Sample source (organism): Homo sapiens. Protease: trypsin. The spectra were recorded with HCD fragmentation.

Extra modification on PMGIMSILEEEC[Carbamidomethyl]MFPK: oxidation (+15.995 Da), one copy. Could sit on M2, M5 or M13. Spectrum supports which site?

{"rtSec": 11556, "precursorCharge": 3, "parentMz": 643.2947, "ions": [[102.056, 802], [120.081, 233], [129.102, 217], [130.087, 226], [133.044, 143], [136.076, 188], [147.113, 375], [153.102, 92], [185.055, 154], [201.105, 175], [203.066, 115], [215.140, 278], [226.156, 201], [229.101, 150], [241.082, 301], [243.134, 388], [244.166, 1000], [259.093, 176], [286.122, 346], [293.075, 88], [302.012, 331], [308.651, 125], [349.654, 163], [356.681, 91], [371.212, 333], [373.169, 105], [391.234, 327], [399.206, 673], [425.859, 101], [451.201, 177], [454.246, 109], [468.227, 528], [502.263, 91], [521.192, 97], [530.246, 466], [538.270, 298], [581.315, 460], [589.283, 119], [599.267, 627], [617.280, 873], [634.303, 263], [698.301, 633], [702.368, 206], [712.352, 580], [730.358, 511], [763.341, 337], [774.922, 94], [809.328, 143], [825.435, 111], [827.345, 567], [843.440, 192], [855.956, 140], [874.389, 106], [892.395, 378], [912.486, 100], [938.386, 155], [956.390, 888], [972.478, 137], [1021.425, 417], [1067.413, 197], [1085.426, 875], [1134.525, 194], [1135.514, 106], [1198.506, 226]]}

The observation of b6 at 617.280, y7 at 956.390 and y8 at 1085.426 is consistent with M13 and inconsistent with M5. Ion(s) b6 at 617.280, y7 at 956.390 and y8 at 1085.426: match for M13, no match for M2. The position is M13, as in PMGIMSILEEEC[Carbamidomethyl]M[Oxidation]FPK.

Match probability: 99%
Peak labels:
| m/z | ion |
|---|---|
| 147.113 | y1 |
| 244.166 | y2 |
| 391.234 | y3 |
| 538.270 | y4 |
| 698.301 | y5 |
| 349.654 | y5++ |
| 827.345 | y6 |
| 956.390 | y7 |
| 1085.426 | y8 |
| 1198.506 | y9 |
| 229.101 | b2 |
| 286.122 | b3 |
| 399.206 | b4 |
| 530.246 | b5 |
| 617.280 | b6 |
| 730.358 | b7 |
| 843.440 | b8 |
| 129.102 | y1-H2O |
| 130.087 | y1-NH3 |
| 226.156 | y2-H2O |
| 634.303 | y5-CH4SO |
| 763.341 | y6-CH4SO |
| 809.328 | y6-H2O |
| 938.386 | y7-H2O |
| 1021.425 | y8-CH4SO |
| 1067.413 | y8-H2O |
| 599.267 | b6-H2O |
| 712.352 | b7-H2O |
| 825.435 | b8-H2O |
| 201.105 | a2 |
| 371.212 | a4 |
| 589.283 | a6 |
| 702.368 | a7 |
| 215.140 | int. LE-CO |
| 241.082 | int. EE-H2O |
| 243.134 | int. LE |
| 259.093 | int. EE |
| 102.056 | immonium E |
| 120.081 | immonium F |
| 133.044 | immonium C(cam) |